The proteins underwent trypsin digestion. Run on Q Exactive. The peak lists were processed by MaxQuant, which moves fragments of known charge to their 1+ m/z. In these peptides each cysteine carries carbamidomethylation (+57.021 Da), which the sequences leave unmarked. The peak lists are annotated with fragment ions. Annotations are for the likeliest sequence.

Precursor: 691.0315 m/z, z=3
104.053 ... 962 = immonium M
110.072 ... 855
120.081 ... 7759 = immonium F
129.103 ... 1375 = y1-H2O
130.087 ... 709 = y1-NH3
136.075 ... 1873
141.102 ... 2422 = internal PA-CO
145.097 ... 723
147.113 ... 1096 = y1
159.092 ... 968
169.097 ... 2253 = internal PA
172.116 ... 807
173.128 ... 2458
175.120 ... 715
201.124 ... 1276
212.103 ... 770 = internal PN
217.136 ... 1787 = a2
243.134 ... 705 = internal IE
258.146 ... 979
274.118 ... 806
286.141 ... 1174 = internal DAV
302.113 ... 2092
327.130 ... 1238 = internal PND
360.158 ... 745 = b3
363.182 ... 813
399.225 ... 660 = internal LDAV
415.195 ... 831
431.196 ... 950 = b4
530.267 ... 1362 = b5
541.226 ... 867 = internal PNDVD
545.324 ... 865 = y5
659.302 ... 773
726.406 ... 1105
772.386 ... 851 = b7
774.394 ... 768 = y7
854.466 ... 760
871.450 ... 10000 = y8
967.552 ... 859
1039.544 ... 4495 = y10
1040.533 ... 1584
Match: MLDAVIEFLPAPNDVDAIK
Estimated confidence: confident
Error: +0.9 ppm
Explained intensity: 68%
Measured neutral mass: 2070.073 Da
Residues whose order the peaks leave open: M1-D3, I6-E7, F8-L9, P10-A11, N13-D14, V15-I18